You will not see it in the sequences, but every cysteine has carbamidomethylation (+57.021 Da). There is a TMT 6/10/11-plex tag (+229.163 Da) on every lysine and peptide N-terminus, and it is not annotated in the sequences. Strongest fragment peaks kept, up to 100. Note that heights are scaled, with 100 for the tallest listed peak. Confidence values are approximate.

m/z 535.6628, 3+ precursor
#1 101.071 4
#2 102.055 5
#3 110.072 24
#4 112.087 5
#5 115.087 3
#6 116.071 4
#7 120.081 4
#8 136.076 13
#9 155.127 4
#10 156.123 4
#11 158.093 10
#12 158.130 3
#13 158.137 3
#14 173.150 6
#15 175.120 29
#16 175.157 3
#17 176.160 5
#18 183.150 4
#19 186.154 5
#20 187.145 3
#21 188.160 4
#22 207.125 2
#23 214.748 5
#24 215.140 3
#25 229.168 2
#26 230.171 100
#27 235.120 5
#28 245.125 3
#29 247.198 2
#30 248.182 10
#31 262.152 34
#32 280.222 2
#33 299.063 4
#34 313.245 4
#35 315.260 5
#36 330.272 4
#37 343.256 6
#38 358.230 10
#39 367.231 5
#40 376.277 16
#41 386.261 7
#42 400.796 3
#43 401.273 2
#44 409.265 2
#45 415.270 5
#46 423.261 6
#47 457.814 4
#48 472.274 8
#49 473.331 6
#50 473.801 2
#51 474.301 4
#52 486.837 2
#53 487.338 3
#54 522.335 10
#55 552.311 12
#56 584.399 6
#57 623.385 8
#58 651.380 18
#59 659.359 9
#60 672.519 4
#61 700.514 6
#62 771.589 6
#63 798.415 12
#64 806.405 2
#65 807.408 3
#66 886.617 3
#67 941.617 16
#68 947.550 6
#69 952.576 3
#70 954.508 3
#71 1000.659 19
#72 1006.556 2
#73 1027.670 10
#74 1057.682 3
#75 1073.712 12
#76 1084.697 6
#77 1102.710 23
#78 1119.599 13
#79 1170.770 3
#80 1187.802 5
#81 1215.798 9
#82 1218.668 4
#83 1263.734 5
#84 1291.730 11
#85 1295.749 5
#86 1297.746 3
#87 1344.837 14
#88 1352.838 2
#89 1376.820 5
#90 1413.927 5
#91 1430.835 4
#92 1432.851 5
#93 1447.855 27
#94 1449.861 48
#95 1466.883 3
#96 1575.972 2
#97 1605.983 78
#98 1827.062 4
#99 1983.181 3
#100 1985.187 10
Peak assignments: {"102.055": "imm. E", "112.087": "imm. R-NH3", "158.093": "y1-NH3", "175.120": "y1", "230.171": "tag ion", "245.125": "y2-NH3", "262.152": "y2", "315.260": "a1", "343.256": "b1", "672.519": "a2", "700.514": "b2", "771.589": "a3", "806.405": "y7", "886.617": "b4", "1000.659": "b5"}
Potential peptides: {"IKVSNTLESR": 0.99}

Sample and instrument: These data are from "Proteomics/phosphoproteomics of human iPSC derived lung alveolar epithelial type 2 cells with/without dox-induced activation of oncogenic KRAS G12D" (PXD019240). The sample under study is from Homo sapiens. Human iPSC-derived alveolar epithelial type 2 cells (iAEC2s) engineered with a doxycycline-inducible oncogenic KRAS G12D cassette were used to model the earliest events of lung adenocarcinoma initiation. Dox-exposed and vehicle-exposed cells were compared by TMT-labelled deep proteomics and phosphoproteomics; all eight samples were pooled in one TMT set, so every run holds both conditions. The sample: strain: iPSC line with NKX2-1 GFP and SFTPC tdTomato reporters; material: iPSC-derived alveolar epithelial type 2 cells; genotype: doxycycline-inducible KRAS G12D in AAVS1; extract: whole proteome; tmt mix: doxycycline vs vehicle. Enzyme used for proteolysis: trypsin. Instrument = Q Exactive HF-X. Processing: isotope clusters collapsed and converted to charge 1; other peaks left as measured.